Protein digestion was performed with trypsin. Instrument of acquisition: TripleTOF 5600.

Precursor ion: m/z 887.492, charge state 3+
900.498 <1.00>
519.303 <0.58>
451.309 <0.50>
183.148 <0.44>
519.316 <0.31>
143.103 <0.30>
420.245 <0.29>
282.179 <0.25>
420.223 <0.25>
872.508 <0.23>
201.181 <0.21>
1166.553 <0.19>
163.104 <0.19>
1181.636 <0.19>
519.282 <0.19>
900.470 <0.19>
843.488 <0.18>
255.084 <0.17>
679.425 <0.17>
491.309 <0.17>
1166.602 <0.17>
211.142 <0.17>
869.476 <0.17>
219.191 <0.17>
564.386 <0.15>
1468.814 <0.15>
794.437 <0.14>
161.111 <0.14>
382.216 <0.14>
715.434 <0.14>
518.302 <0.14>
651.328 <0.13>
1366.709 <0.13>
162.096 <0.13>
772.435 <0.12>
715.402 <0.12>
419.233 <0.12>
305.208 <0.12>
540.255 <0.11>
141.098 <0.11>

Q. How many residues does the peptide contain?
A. It has 19 residues.

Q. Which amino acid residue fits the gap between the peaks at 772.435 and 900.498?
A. The gap comes to 128.063. The residue that fits is glutamine (Q), residue mass 128.059.

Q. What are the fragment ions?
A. {"PIA internal": 282.179, "b1": 420.245, "y1": 451.309, "a2": 491.309, "y6++": 519.282, "b2": 519.303, "y3": 679.425, "b4": 715.434, "b5": 772.435, "a6": 872.508, "b6": 900.498, "y7": 1166.602, "y9": 1366.709}

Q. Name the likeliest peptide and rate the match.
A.
1) [+304.2054]-DVPVGQPIAITVEDQDDIK[+304.2054] (confidence 99%)

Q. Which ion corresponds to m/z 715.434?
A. The signal at m/z 715.434 is annotated b4: the first 4 residues (DVPV), charge 1+.